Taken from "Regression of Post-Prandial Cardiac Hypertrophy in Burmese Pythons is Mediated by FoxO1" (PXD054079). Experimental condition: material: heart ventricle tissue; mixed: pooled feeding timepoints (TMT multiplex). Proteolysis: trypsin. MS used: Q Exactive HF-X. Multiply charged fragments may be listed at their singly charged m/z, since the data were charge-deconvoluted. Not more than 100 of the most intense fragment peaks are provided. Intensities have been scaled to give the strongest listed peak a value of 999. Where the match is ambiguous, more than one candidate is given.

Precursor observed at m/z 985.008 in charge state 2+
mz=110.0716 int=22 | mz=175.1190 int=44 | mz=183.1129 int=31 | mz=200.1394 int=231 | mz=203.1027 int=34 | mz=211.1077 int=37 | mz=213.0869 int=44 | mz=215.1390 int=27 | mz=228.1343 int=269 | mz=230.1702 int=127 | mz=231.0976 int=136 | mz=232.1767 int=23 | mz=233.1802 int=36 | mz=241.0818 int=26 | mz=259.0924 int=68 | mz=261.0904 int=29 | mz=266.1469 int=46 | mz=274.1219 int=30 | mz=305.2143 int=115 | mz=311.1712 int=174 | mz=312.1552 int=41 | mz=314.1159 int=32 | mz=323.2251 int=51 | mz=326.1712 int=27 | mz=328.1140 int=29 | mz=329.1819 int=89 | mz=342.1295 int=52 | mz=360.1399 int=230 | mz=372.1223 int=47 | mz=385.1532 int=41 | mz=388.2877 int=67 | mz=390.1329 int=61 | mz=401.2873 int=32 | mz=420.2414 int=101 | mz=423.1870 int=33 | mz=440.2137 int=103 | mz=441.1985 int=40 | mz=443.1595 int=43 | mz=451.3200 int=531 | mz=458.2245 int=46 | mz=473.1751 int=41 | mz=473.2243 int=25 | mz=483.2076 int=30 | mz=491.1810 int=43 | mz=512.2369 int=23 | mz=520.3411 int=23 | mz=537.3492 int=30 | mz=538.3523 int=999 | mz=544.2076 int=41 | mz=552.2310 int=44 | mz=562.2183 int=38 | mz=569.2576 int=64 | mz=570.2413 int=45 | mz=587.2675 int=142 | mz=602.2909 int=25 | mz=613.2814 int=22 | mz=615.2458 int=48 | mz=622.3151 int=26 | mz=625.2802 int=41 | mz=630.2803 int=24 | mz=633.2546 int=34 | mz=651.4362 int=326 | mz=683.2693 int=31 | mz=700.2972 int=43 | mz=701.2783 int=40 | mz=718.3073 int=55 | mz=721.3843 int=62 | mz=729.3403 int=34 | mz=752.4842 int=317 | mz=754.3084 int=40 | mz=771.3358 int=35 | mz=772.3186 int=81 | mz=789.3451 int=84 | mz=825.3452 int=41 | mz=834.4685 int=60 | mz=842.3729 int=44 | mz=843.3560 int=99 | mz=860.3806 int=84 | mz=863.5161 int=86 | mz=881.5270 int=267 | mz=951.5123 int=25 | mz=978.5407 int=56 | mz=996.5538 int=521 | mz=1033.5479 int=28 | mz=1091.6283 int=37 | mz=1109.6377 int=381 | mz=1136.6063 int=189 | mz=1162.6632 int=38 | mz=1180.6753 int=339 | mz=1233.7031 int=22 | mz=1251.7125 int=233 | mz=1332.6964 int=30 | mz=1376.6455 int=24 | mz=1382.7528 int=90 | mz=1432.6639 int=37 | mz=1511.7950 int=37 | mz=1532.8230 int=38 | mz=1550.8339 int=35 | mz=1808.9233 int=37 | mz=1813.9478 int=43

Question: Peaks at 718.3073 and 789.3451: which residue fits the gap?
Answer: The gap amounts to 71.0378; the matching residue is alanine (A) at residue mass 71.0371.

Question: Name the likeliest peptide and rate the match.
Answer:
#1 NLTEEMAALDETISK[TMTpro] (very high)

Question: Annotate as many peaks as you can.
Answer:
  200.1394 a2
  203.1027 int. TE-CO
  211.1077 b2-NH3
  213.0869 int. TE-H2O
  215.1390 int. LT
  228.1343 b2
  231.0976 int. TE
  241.0818 int. EE-H2O
  259.0924 int. EE
  261.0904 int. EM
  274.1219 int. MAA
  305.2143 tag ion
  311.1712 b3-H2O
  312.1552 b3-NH3
  329.1819 b3
  342.1295 int. TEE-H2O
  360.1399 int. TEE
  372.1223 int. EEM-H2O
  390.1329 int. EEM
  440.2137 b4-H2O
  441.1985 b4-NH3
  451.3200 y1
  458.2245 b4
  473.2243 int. LTEE
  491.1810 int. TEEM
  520.3411 y2-H2O
  538.3523 y2
  569.2576 b5-H2O
  570.2413 b5-NH3
  587.2675 b5
  651.4362 y3
  700.2972 b6-H2O
  701.2783 b6-NH3
  718.3073 b6
  752.4842 y4
  771.3358 b7-H2O
  772.3186 b7-NH3
  789.3451 b7
  842.3729 b8-H2O
  843.3560 b8-NH3
  860.3806 b8
  863.5161 y5-H2O
  881.5270 y5
  978.5407 y6-H2O
  996.5538 y6
  1091.6283 y7-H2O
  1109.6377 y7
  1162.6632 y8-H2O
  1180.6753 y8
  1233.7031 y9-H2O
  1251.7125 y9
  1382.7528 y10
  1511.7950 y11